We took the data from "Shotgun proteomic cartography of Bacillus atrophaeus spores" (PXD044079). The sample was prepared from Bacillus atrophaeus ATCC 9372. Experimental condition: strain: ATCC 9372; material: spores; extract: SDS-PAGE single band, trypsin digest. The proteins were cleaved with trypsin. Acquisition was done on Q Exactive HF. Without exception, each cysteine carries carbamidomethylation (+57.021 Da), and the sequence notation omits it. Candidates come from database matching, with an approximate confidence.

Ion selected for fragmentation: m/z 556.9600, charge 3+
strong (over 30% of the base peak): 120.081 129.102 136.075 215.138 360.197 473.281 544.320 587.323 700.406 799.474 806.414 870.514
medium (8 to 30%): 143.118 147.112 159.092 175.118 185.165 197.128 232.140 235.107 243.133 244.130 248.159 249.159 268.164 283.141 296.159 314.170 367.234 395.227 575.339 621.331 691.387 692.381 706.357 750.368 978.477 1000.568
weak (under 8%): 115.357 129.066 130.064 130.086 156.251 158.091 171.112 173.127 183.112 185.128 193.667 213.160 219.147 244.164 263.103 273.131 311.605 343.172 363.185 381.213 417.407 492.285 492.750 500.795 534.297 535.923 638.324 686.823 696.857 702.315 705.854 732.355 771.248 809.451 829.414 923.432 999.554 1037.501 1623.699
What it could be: {"LYKEDTIDFALQGR": "high, 99%"}
Elemental formula: C75H117N19O24; Calculated mass: 1667.8519 Da; Error: +3.8 ppm; Intensity explained: 37%; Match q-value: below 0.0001; Protein match: UPF0178 protein BATR1942_10920 (BATR1942_10920, A0ABM5LZ48); Position in protein: 108-121; Organism: Bacillus atrophaeus; Observed mass: 1667.858 Da
Peak labels: y1 175.118 | y2 232.140 | y3 360.197 | y4 473.281 | y5 544.320 | y6 691.387 | y7 806.414 | y12^2 696.857 | b4 534.297 | b6 750.368 | b8 978.477 | y1-NH3 158.091 | y3-NH3 343.172 | b6-H2O 732.355 | a2 249.159 | immonium F 120.081 | immonium Y 136.075